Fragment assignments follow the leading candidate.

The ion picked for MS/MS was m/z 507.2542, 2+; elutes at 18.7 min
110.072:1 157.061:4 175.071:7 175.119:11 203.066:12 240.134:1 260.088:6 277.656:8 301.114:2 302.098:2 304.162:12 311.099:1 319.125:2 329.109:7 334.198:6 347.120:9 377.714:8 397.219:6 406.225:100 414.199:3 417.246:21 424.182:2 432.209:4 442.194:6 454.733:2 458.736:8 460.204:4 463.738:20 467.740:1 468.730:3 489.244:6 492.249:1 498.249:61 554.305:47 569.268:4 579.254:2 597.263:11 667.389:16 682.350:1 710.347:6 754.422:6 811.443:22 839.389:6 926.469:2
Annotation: 175.119: y1; 304.162: y2; 417.246: y3; 554.305: y4; 277.656: y4^2; 667.389: y5; 334.198: y5^2; 754.422: y6; 377.714: y6^2; 811.443: y7; 406.225: y7^2; 926.469: y8; 463.738: y8^2; 203.066: b2; 260.088: b3; 347.120: b4; 460.204: b5; 597.263: b6; 710.347: b7; 839.389: b8; 397.219: y7-H2O^2; 454.733: y8-H2O^2; 329.109: b4-H2O; 442.194: b5-H2O; 579.254: b6-H2O; 175.071: a2; 319.125: a4; 432.209: a5; 569.268: a6; 682.350: a7; 498.249: precursor-H2O^2; 110.072: immonium H
First choice: SDGSLHIER, 99%
Modifications: none
Formula: C41H68N14O16
Monoisotopic mass: 1012.4938 Da
Precursor error: +0.1 ppm
Residues the ladder does not order: none

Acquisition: Sample details: run type: standard. Fragmentation used: HCD. Material: synthetic peptides.